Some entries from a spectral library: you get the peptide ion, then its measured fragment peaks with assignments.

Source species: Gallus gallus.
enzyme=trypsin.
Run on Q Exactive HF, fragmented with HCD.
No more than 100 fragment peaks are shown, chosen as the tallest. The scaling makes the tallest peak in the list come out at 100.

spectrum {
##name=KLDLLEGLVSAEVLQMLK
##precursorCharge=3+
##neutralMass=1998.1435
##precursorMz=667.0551
peak	Ion m/z	height	Ion
1	120.081	100
2	129.102	52	y1-H2O
3	130.086	33	y1-NH3
4	131.081	30
5	136.076	46
6	143.118	18
7	147.113	61	y1
8	157.134	10
9	159.076	27
10	159.092	12
11	159.111	9
12	169.097	13
13	171.113	11
14	173.093	9
15	173.129	11
16	175.119	21
17	183.113	10
18	183.149	16
19	185.129	9
20	185.164	14
21	187.108	11
22	197.128	10
23	198.123	11
24	199.180	12
25	201.087	19
26	201.123	24
27	207.113	11
28	211.144	11
29	213.160	10
30	215.138	11
31	217.137	29
32	223.156	14
33	226.119	50
34	227.175	10
35	228.635	9
36	229.118	13
37	233.129	34
38	240.135	9
39	242.150	35
40	243.135	12
41	245.131	20
42	251.150	11
43	255.146	9
44	260.197	28	y2
45	261.124	16
46	272.171	11
47	288.119	20	internal-SAE
48	300.156	15	internal-LEG
49	313.188	10
50	339.205	18	b3-H2O
51	341.221	11	internal-VLQ
52	342.204	13	internal-LDL
53	373.190	18	internal-LQM
54	387.188	17	internal-VSAE
55	391.237	51	y3
56	418.231	14
57	447.188	10
58	470.296	8	b4
59	486.312	15
60	500.275	9
61	501.272	10	y9-NH3(2+)
62	502.275	15	y4-NH3
63	519.297	31	y4
64	583.391	15
65	601.323	12
66	614.429	9
67	619.285	10
68	632.382	55	y5
69	637.369	12
70	641.348	9
71	658.354	19
72	688.360	13
73	712.436	11
74	731.456	40	y6
75	732.448	10
76	733.367	10
77	745.382	33
78	750.456	9
79	751.443	10
80	759.368	8
81	769.446	81	b7
82	787.427	9
83	813.527	13
84	842.492	9
85	854.541	16	a8
86	858.469	8
87	860.494	45	y7
88	864.526	9	b8-H2O
89	882.530	98	b8
90	931.526	27	y8
91	981.595	20	b9
92	982.613	10
93	1001.531	12	y9-NH3
94	1018.561	61	y9
95	1050.628	8	b10-H2O
96	1072.560	16
97	1117.630	10	y10
98	1151.714	13
99	1152.718	15
100	1268.711	11	b12
}
Match probability: 0.99

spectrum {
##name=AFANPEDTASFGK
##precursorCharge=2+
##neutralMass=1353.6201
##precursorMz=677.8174
peak	Ion m/z	height	Ion
1	120.081	87	imm F
2	129.102	23	y1-H2O
3	130.086	10	y1-NH3
4	136.076	8
5	141.066	19
6	147.113	19	y1
7	158.092	8	internal-AN-CO
8	169.061	5
9	169.133	4
10	171.113	12
11	173.129	3
12	175.119	10
13	181.097	3
14	186.087	13	internal-AN
15	186.122	4	y2-H2O
16	191.118	100	a2
17	197.129	3
18	198.124	5
19	199.108	15	internal-PE-CO
20	199.180	2
21	201.124	13
22	204.134	17	y2
23	209.091	3	internal-PE-H2O
24	212.103	4	internal-NP
25	217.081	4	internal-DT
26	219.113	83	b2
27	226.119	18
28	227.101	11	internal-PE
29	229.119	8
30	244.166	4
31	245.077	3	internal-ED
32	245.128	3
33	248.161	3
34	258.144	5
35	261.160	6
36	265.130	3
37	271.108	5
38	276.156	5
39	288.135	6
40	290.150	24	b3
41	319.198	4
42	326.173	4
43	327.168	4
44	333.154	7	internal-FAN
45	342.130	13	internal-PED
46	351.204	11	y3
47	359.172	12
48	360.228	4
49	361.148	3
50	376.200	3	a4
51	389.240	5
52	404.194	5	b4
53	418.269	3
54	425.160	3
55	438.236	19	y4
56	439.245	5
57	443.171	4
58	450.283	3
59	476.225	18	y9(2+)
60	486.211	3
61	488.311	4
62	496.206	4
63	509.273	12	y5
64	514.214	5	internal-PEDTA
65	516.221	3
66	540.288	3
67	569.319	3
68	583.237	5
69	601.247	6	internal-PEDTAS
70	610.324	16	y6
71	611.336	3
72	639.341	4
73	640.345	4
74	660.294	2
75	712.295	2
76	714.405	15
77	720.318	3
78	725.347	20	y7
79	730.304	4
80	748.310	3
81	810.415	3
82	831.460	5
83	836.380	6	y8-H2O
84	854.390	16	y8
85	915.418	4
86	925.445	3
87	933.431	8	y9-H2O
88	951.442	100	y9
89	1012.471	9
90	1024.570	4
91	1025.572	5
92	1026.575	8
93	1027.579	23
94	1048.462	3	y10-NH3
95	1065.487	15	y10
96	1076.453	3
97	1125.552	3
98	1136.523	16	y11
99	1138.606	4
100	1147.494	4
}
Match probability: 0.99

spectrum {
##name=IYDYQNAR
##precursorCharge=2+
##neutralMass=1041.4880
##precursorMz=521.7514
peak	Ion m/z	height	Ion
1	120.081	2
2	129.067	1
3	129.102	5
4	130.086	2
5	136.076	100	imm Y
6	147.113	2
7	158.093	2	y1-NH3
8	171.112	1
9	175.090	3
10	175.119	11	y1
11	181.098	4
12	185.165	3
13	197.129	2
14	203.085	1
15	214.155	2
16	228.642	2
17	233.093	1
18	243.110	1	internal-QN
19	246.156	2	y2
20	249.160	37	a2
21	251.103	4	internal-YD-CO
22	277.156	5	b2
23	279.099	4	internal-YD
24	292.130	4	internal-YQ
25	326.146	1
26	343.172	3	y3-NH3
27	360.200	3	y3
28	392.181	3	b3
29	456.634	1
30	488.258	5	y4
31	651.320	22	y5
32	748.345	2
33	766.347	36	y6
34	912.394	1
35	929.411	20	y7
}
Match probability: 0.99

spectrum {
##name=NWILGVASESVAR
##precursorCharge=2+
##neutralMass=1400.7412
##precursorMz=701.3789
peak	Ion m/z	height	Ion
1	120.081	42
2	127.087	4
3	129.067	2
4	129.102	100
5	129.112	2	imm R
6	130.065	18
7	130.086	6
8	132.081	3
9	136.076	29
10	141.102	4
11	143.118	5
12	147.113	9
13	155.081	5
14	157.134	12
15	158.093	4	y1-NH3
16	159.092	38	imm W
17	169.097	5
18	169.134	12
19	171.113	4
20	173.129	3
21	175.119	19	y1
22	177.102	15
23	183.149	4
24	185.129	7
25	185.164	6
26	186.088	3
27	186.123	2
28	187.087	2
29	187.108	3
30	187.144	3
31	197.129	8
32	199.181	4
33	200.103	2
34	200.140	3
35	201.087	3
36	201.124	6
37	211.144	3
38	213.085	2
39	213.160	3
40	214.119	3
41	215.140	4
42	216.098	2
43	217.135	2
44	218.151	2
45	219.150	6
46	226.119	8
47	227.176	2
48	228.135	4	internal-GVA
49	229.117	3
50	233.165	2
51	240.134	9
52	242.150	2
53	243.134	3
54	247.144	3
55	249.160	8
56	257.125	2
57	273.135	13	a2
58	282.183	3
59	284.139	3
60	285.159	5
61	301.129	11	b2
62	325.190	2
63	353.231	2
64	390.216	2
65	392.181	4
66	405.212	3
67	414.214	8	b3
68	591.290	6
69	648.336	3	y6
70	671.314	3
71	684.288	2
72	688.342	40
73	719.373	8	y7
74	726.400	2
75	729.399	2
76	816.440	7
77	818.440	4	y8
78	821.476	2
79	840.440	4
80	875.460	17	y9
81	911.462	2
82	912.458	2
83	927.456	4
84	930.543	3
85	945.479	8
86	953.525	2
87	978.492	4
88	988.543	18	y10
89	1006.522	3
90	1016.517	9
91	1031.584	6
92	1077.561	2
93	1082.563	3
94	1101.629	8	y11
95	1144.677	3
96	1178.573	3
97	1202.594	3
98	1211.613	4
99	1246.583	2
100	1272.730	3
}
Match probability: 0.99

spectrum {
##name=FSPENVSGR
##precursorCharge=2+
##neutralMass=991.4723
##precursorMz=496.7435
peak	Ion m/z	height	Ion
1	120.081	99	imm F
2	129.066	2
3	129.102	22
4	130.086	7
5	131.081	2
6	133.043	2
7	136.076	16
8	141.066	2
9	143.118	35
10	147.113	13
11	155.118	2
12	157.096	5	internal-SP-CO
13	157.133	5
14	158.092	4	y1-NH3
15	159.076	3
16	159.092	6
17	162.091	21
18	167.081	4	internal-SP-H2O
19	171.113	8
20	173.128	7
21	175.119	20	y1
22	183.113	2
23	185.092	4	internal-SP
24	185.128	3
25	185.165	4
26	186.088	2
27	186.123	3	internal-NV-CO
28	187.144	4
29	189.104	3
30	195.074	2
31	197.128	2
32	199.108	35	internal-PE-CO
33	199.180	11
34	200.140	2
35	201.123	4
36	203.121	3
37	204.135	4
38	207.113	62	a2
39	213.160	1
40	214.118	2	internal-NV
41	215.139	3
42	223.108	12
43	227.103	31	internal-PE
44	227.176	3
45	228.176	2
46	232.140	6	y2
47	235.108	17	b2
48	240.135	2
49	244.093	2	internal-EN
50	246.181	5
51	251.102	7
52	254.150	4
53	258.143	2
54	296.124	1	internal-SPE-H2O
55	302.146	4	y3-NH3
56	305.183	2
57	314.135	2	internal-SPE
58	319.173	27	y3
59	341.146	15	internal-PEN
60	370.690	2	y7-H2O(2+)
61	371.184	2	y7-NH3(2+)
62	379.694	22	y7(2+)
63	412.222	4
64	418.241	16	y4
65	440.213	4	internal-PENV
66	459.269	3
67	505.266	2
68	515.259	5	y5-NH3
69	527.244	2	internal-PENVS
70	532.284	81	y5
71	543.251	3
72	556.287	2
73	573.312	11
74	579.340	5
75	580.341	7
76	620.289	4
77	621.290	5
78	643.316	8	y6-H2O
79	644.305	6	y6-NH3
80	661.326	70	y6
81	671.310	2
82	672.296	8
83	688.340	2
84	715.370	3
85	719.356	3
86	720.361	5
87	736.375	7
88	740.374	3	y7-H2O
89	741.354	4	y7-NH3
90	748.392	2
91	757.299	2
92	758.379	100	y7
93	764.419	5
94	765.421	11
95	766.407	5
96	779.376	2
97	823.407	28
98	833.435	2
99	845.413	11	y8
100	855.397	4
}
Match probability: 0.99

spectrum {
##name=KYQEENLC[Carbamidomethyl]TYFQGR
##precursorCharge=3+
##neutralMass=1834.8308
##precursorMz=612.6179
peak	Ion m/z	height	Ion
1	120.081	55	imm F
2	129.102	34
3	130.086	4
4	131.118	3
5	133.043	41	imm C(cam)
6	136.076	100	imm Y
7	140.089	4
8	141.104	6
9	142.123	7
10	144.103	3
11	145.133	4
12	147.113	9
13	158.093	7	y1-NH3
14	159.092	6
15	171.077	7
16	175.119	25	y1
17	183.113	5
18	185.165	12
19	187.144	18
20	189.151	6
21	190.154	10
22	197.129	9
23	200.139	8	internal-NL-CO
24	201.123	4
25	203.118	22
26	215.139	12
27	218.150	5
28	228.135	7	internal-NL
29	232.141	16	y2
30	233.166	7
31	234.092	4	internal-C[Carbamidomethyl]T-CO
32	234.145	7
33	235.145	5
34	237.124	14	internal-TY-CO
35	241.082	4
36	249.160	13
37	251.122	18
38	258.109	4	internal-QE
39	262.087	4	internal-C[Carbamidomethyl]T
40	265.119	7	internal-TY
41	276.131	5
42	277.157	4
43	283.143	6
44	288.135	4
45	292.129	4	internal-YQ
46	292.166	5	b2
47	343.172	7	y3-NH3
48	360.199	25	y3
49	364.206	4
50	385.257	19
51	420.226	8	b3
52	429.248	5
53	461.238	7
54	463.246	4
55	464.250	8
56	467.256	5
57	486.228	4
58	490.241	4	y4-NH3
59	507.268	62	y4
60	531.287	5
61	549.269	8	b4
62	577.323	4
63	582.286	5
64	597.252	4
65	603.291	8
66	644.378	5
67	660.297	4	b5-H2O
68	670.331	49	y5
69	678.310	14	b5
70	726.342	7
71	727.345	12
72	732.362	11
73	733.379	11
74	757.312	5
75	771.380	70	y6
76	774.339	4	b6-H2O
77	775.326	19	b6-NH3
78	777.342	3
79	781.435	6
80	792.354	39	b6
81	797.402	4
82	822.391	28
83	840.425	4
84	841.433	5
85	842.435	6
86	845.449	6
87	852.476	7
88	877.436	5
89	888.414	5	b7-NH3
90	905.438	17	b7
91	931.410	33	y7
92	945.540	11
93	997.499	9
94	1004.496	4
95	1005.499	6
96	1006.503	7
97	1008.510	12
98	1012.512	6
99	1056.556	5
100	1109.554	9
}
Match probability: 0.99